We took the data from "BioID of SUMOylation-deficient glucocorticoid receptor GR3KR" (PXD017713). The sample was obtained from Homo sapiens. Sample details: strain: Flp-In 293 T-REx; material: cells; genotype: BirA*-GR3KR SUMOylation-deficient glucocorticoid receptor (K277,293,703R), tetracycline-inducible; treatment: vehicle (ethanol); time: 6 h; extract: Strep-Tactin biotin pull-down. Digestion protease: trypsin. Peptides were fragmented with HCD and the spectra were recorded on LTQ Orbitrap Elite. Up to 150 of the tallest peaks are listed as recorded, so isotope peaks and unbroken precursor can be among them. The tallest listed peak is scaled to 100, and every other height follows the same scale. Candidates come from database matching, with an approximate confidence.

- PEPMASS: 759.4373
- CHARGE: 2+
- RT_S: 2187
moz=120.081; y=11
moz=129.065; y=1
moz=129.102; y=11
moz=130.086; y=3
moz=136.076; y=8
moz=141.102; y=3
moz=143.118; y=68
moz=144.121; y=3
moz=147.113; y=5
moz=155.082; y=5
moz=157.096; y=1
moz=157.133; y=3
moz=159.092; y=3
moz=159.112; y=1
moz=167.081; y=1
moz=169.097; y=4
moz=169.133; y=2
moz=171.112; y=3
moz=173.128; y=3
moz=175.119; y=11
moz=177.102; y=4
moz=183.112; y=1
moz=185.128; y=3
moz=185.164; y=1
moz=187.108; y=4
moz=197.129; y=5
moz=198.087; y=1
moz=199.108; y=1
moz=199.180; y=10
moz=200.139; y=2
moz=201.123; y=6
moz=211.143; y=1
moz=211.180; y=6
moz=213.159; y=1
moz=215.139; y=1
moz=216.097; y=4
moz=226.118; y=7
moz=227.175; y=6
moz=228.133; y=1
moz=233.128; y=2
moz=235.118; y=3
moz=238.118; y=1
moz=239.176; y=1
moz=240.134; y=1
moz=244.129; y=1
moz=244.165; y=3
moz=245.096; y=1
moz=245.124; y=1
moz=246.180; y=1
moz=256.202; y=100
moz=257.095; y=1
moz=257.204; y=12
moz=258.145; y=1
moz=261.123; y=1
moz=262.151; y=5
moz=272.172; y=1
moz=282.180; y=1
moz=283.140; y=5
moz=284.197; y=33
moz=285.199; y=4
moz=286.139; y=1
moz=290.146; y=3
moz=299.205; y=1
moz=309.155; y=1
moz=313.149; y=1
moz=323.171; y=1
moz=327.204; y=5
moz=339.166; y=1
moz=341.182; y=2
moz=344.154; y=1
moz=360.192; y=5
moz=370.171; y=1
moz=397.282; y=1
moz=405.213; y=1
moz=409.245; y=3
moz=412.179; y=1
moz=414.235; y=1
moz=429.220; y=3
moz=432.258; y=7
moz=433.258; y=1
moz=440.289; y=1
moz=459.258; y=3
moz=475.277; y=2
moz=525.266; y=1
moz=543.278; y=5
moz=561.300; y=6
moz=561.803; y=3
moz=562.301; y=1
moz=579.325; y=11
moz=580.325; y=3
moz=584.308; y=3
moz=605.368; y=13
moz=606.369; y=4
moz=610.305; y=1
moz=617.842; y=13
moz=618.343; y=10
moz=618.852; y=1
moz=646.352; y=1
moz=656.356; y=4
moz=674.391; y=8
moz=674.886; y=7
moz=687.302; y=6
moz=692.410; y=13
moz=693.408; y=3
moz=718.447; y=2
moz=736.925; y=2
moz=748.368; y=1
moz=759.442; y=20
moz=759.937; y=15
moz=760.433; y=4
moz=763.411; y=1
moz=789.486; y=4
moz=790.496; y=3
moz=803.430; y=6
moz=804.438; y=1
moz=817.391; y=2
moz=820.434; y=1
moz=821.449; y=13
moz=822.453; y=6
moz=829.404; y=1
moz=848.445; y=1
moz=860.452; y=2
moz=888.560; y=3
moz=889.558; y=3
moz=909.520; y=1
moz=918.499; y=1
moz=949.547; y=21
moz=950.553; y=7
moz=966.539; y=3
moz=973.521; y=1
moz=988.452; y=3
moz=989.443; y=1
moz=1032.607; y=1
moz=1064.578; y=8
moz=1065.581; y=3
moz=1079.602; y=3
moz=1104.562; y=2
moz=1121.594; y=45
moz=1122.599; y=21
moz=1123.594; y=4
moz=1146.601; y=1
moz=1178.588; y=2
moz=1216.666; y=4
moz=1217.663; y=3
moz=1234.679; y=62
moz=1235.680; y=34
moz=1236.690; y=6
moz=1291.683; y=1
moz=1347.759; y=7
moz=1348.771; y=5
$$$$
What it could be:
  [Carbamidomethyl]-LIIGDKEIFGISR [85%]
PTMs: carbamidomethylation on the N-terminus; Elemental formula: C69H116N18O20; Precursor mass error: -0.8 ppm; Matched intensity: 72%; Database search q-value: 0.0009; Protein match: Bifunctional ligase/repressor BirA (birA, P06709); Position in protein: 278-290; Species: Escherichia coli; Precursor neutral mass: 1516.860 Da
Peaks accounted for: 120.081: imm. F; 143.118: a1; 144.121: a1 isotope; 171.112: b1; 173.128: internal-IS-CO; 175.119: y1; 183.112: internal-IS-H2O; 199.180: internal-II-CO; 201.123: internal-IS; 227.175: internal-II; 240.134: internal-KE-H2O; 244.129: internal-DK; 245.124: y2-NH3; 256.202: a2; 257.204: a2 isotope; 258.145: internal-KE; 262.151: y2; 284.197: b2; 285.199: b2 isotope; 286.139: internal-IGD; 397.282: b3; 405.213: internal-FGIS; 414.235: internal-IGDK; 432.258: y4; 433.258: y4 isotope; 475.277: y8++; 561.300: y10++; 561.803: y10++ isotope; 562.301: y10++ 2nd isotope; 579.325: y5; 580.325: y5 isotope; 617.842: y11++; 618.343: y11++ isotope; 674.391: y12++; 692.410: y6; 693.408: y6 isotope; 759.442: p++; 759.937: p++ isotope; 760.433: p++ 2nd isotope; 821.449: y7; 822.453: y7 isotope; 949.547: y8; 950.553: y8 isotope; 1064.578: y9; 1065.581: y9 isotope; 1104.562: y10-NH3; 1121.594: y10; 1122.599: y10 isotope; 1123.594: y10 2nd isotope; 1216.666: y11-H2O; 1217.663: y11-H2O isotope; 1234.679: y11; 1235.680: y11 isotope; 1236.690: y11 2nd isotope; 1347.759: y12; 1348.771: y12 isotope